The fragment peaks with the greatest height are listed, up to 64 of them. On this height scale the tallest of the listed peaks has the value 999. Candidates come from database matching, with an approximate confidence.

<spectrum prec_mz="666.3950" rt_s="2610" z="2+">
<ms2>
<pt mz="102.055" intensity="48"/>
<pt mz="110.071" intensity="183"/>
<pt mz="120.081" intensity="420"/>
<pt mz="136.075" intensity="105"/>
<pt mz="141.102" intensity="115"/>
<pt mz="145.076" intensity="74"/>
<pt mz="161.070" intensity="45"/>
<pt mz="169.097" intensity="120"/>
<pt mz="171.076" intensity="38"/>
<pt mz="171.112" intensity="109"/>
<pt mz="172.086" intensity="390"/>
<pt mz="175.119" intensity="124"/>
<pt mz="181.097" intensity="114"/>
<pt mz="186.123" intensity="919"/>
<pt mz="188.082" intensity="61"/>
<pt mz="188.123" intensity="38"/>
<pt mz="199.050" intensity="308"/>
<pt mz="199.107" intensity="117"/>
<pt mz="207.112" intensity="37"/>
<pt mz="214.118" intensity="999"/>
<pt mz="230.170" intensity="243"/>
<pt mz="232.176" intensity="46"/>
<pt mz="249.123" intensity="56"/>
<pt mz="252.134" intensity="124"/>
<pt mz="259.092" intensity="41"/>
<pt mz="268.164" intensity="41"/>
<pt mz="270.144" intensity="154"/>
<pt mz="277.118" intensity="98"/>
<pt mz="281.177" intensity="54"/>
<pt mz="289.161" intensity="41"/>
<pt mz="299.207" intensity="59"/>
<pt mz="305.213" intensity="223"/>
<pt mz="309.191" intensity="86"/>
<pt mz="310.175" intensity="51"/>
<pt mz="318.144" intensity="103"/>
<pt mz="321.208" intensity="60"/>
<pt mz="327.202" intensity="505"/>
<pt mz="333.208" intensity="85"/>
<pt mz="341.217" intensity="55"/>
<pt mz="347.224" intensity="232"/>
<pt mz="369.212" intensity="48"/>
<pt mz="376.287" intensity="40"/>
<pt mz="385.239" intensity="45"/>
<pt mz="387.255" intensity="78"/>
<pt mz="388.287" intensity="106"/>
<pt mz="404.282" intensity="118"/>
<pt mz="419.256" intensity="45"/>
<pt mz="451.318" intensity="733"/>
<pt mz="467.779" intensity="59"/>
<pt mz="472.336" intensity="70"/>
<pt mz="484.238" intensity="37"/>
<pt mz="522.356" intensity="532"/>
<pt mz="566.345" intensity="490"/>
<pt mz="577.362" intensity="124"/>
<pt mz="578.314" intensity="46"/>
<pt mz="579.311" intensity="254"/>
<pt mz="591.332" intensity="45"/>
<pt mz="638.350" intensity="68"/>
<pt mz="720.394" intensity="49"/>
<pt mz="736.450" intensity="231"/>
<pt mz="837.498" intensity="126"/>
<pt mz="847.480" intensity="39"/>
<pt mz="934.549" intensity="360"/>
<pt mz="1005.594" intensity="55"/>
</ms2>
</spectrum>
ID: NVLAPTAVDK[+304.2071], high, 99%
PTMs: a TMTpro tag on K10 | Elemental formula: C53[13C]7H103N13[15N]2O18 | Theoretical neutral mass: 1330.7781 Da | Error: -2.0 ppm | Share of listed intensity explained: 58% | Bond coverage: 7 of 9 | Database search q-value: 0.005 | Residues the ladder does not order: N1-V2, A7-V8
Ions assigned:
- 214.118: b2
- 186.123: a2
- 451.318: y1
- 327.202: b3
- 566.345: y2
- 934.549: y6
- 579.311: b6-NH3
- 736.450: y4
- 305.213: tag ion
- 270.144: int APT
- 837.498: y5
- 252.134: int APT-H2O
- 169.097: int AP
- 199.107: int PT
- 141.102: int AP-CO
- 181.097: int PT-H2O
- 171.112: int AV
- 309.191: b3-H2O
- 299.207: a3
- 467.779: y6²⁺
- 1005.594: y7
- 310.175: b3-NH3
- 369.212: int PTAV
- 419.256: y5²⁺
- 484.238: int PTAVD

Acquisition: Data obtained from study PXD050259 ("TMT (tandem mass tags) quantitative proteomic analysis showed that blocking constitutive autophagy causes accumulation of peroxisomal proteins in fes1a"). Sample origin: Arabidopsis thaliana. Conditions of this sample: material: seedlings; medium: MS solid medium. The proteins were cleaved with trypsin. Peptides were fragmented with HCD and the spectra were recorded on Q Exactive HF.